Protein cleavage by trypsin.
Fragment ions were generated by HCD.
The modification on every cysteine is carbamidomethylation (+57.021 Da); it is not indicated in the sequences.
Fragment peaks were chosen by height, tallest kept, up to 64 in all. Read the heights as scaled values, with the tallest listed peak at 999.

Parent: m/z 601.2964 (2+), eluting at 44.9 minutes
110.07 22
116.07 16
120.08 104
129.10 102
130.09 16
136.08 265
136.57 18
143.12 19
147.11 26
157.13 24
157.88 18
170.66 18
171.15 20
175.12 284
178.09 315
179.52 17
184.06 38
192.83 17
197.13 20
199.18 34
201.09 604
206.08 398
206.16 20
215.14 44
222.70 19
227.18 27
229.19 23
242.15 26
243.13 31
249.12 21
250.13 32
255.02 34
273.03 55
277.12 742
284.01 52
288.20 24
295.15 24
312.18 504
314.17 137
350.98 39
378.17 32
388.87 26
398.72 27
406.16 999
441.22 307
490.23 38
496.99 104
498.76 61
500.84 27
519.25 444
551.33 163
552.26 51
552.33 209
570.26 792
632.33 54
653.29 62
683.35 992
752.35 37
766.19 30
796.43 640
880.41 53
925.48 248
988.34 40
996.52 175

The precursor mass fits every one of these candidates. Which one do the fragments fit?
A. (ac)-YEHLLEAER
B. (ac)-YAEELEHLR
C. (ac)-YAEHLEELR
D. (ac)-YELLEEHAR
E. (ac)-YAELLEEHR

E: (ac)-YAELLEEHR.

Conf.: 0.99
Assignments:
| m/z | ion |
|---|---|
| 175.12 | y(1)+ |
| 312.18 | y(2)+ |
| 441.22 | y(3)+ |
| 570.26 | y(4)+ |
| 683.35 | y(5)+ |
| 796.43 | y(6)+ |
| 398.72 | y(6)++ |
| 925.48 | y(7)+ |
| 996.52 | y(8)+ |
| 498.76 | y(8)++ |
| 206.08 | b(1)+ |
| 277.12 | b(2)+ |
| 406.16 | b(3)+ |
| 519.25 | b(4)+ |
| 632.33 | b(5)+ |
| 295.15 | y(2)-NH3+ |
| 552.26 | y(4)-H2O+ |
| 178.09 | a(1)+ |
| 249.12 | a(2)+ |
| 378.17 | a(3)+ |
| 199.18 | internal LL-CO |
| 201.09 | internal AE |
| 215.14 | internal EL-CO |
| 227.18 | internal LL |
| 243.13 | internal EL |
| 314.17 | internal AEL |
| 110.07 | immonium H |
| 136.08 | immonium Y |